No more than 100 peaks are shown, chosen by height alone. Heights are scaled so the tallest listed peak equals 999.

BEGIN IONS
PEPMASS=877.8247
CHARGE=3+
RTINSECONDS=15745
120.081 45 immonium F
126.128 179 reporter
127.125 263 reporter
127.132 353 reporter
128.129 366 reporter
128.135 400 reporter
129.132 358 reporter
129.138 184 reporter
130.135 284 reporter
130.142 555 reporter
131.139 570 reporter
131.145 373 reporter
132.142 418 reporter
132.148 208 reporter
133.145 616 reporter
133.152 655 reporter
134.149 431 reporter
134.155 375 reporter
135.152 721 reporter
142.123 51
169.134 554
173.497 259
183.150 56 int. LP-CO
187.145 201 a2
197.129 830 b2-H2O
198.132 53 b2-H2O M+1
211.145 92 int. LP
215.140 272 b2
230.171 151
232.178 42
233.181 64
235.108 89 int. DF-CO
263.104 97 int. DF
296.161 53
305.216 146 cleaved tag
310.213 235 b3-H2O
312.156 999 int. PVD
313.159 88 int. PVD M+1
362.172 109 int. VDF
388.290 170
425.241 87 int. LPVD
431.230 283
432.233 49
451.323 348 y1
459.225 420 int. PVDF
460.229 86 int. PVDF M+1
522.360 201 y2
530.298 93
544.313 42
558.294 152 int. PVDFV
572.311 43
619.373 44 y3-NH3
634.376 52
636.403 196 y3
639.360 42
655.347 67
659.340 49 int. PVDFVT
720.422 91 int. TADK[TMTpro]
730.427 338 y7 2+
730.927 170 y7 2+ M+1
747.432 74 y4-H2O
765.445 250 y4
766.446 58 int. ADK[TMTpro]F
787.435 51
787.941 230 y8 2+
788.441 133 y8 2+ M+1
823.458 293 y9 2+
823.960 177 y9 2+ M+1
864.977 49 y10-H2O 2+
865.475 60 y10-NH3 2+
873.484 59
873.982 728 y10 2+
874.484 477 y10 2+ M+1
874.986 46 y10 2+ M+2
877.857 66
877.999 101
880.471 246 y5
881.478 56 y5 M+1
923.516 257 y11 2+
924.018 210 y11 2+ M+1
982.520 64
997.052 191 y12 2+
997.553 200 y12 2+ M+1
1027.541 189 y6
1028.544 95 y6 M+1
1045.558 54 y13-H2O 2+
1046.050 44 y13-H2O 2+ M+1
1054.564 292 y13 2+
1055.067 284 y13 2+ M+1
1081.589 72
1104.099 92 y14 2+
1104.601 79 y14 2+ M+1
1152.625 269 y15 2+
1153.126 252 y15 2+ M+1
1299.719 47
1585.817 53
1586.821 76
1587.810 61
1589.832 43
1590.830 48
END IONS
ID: ITLPVDFVTADK[TMTpro]FDENAK[TMTpro] (prob. 0.99)
Modified residues: a TMTpro tag on K12 and a TMTpro tag on K18
Chemical formula: C108[13C]14H193N23[15N]4O36
Error: +2.7 ppm
Matched intensity: 87%
Backbone bonds with an ion: 16 of 17
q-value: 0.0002
From protein: Phosphoglycerate kinase 1 (Pgk1, P09411)
Location: 280-297
Species: Mus musculus
Neutral mass: 2630.452 Da

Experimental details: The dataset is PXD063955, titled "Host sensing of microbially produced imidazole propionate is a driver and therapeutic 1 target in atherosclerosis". Species: Mus musculus. Proteins were digested with trypsin. The fragmentation method was HCD, and the measurements were made on Orbitrap Fusion.